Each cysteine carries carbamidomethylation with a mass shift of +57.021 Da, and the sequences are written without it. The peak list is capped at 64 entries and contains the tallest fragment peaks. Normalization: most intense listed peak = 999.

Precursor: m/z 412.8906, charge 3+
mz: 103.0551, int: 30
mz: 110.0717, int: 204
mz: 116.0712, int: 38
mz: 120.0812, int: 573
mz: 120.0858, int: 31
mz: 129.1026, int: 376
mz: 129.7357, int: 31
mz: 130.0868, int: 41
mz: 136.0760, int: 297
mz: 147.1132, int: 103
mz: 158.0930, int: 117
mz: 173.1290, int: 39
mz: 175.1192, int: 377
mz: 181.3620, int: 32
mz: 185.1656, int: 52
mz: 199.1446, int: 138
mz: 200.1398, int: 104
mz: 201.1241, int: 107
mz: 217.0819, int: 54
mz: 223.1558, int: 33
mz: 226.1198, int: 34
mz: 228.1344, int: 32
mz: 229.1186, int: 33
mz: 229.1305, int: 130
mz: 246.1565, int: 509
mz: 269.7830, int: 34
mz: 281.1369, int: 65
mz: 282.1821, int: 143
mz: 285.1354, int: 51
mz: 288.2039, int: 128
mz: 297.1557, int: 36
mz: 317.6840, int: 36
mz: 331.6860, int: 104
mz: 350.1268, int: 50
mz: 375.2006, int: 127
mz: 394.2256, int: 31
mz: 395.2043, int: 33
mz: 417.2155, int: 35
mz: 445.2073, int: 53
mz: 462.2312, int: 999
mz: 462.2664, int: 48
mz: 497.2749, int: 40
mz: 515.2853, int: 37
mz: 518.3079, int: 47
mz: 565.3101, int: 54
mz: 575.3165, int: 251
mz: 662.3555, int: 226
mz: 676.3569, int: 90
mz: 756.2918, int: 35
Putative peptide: AKLDSFLSEAR (0.98)
Precursor error: -0.8 ppm
From protein: Zinc finger protein 318 (ZNF318, Q5VUA4)
Location: 1865-1875
Observed mass: 1235.650 Da
Stretches of unproven order: A1-K2, L3-S5
Peak assignments: 175.12 y1, 246.16 y2, 375.20 y3, 462.23 y4, 575.32 y5, 200.14 b2, 515.29 b5, 662.36 b6, 158.09 y1-NH3, 229.13 y2-NH3, 445.21 y4-NH3, 497.27 b5-H2O, 173.13 internal LS-CO, 201.12 internal LS, 217.08 internal SE, 229.12 internal LD, 120.08 imm F

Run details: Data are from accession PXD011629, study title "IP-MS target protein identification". Conditions of this sample: material: SDS-PAGE gel band of immunoprecipitate; treatment: immunoprecipitation with monoclonal antibody; extract: antibody pull-down, in-gel digest. enzyme=trypsin. The spectra were recorded with HCD fragmentation.